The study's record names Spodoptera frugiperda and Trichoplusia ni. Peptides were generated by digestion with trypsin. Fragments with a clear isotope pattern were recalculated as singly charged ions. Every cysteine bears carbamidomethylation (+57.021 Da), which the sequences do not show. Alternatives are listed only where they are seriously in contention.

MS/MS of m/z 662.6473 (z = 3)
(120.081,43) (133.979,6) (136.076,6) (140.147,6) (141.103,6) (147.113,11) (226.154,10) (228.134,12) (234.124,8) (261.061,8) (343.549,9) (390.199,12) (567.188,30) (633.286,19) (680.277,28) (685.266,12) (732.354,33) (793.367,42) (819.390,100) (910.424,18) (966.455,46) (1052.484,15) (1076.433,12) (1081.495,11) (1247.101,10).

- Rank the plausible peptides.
  ICNYELLNFSVNENEK [confident]

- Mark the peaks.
  - 120.08: imm F
- 136.08: imm Y
- 147.11: y1
- 228.13: int(LN)
- 390.20: y3
- 567.19: int(CNYE)
- 633.29: y5
- 680.28: b5
- 732.35: y6
- 793.37: b6
- 819.39: y7
- 966.46: y8

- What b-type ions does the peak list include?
  b5 and b6.

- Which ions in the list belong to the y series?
  y1, y3, y5, y6, y7 and y8.